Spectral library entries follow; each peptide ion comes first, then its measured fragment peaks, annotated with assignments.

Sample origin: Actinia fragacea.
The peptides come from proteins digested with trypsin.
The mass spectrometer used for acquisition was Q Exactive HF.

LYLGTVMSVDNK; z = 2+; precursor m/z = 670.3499
101.071,8 / 120.081,19
129.102,22 y1-18 / 130.086,9 y1-17
136.075,100 immonium Y / 147.113,22 y1
169.133,35 / 173.128,31 internal TV-28
174.055,9 / 175.119,17
197.128,13 / 199.180,62
201.123,20 internal TV / 210.418,12
210.430,9 / 227.175,40
240.134,10 internal GTV-18 / 244.165,17
249.159,61 a2 / 258.145,11 internal GTV
261.156,14 y2 / 277.154,35 b2
376.181,8 y3 / 390.237,8 b3
556.816,28 / 560.301,12
562.275,13 y5 / 693.317,17 y6
822.427,10 / 823.436,12
878.456,12 / 916.507,28
950.461,25 y9 / 955.461,8
968.443,8 / 1014.443,11
1063.546,19 y10 / 1112.634,8
1113.521,13 / 1138.610,11
Probability correct: 99%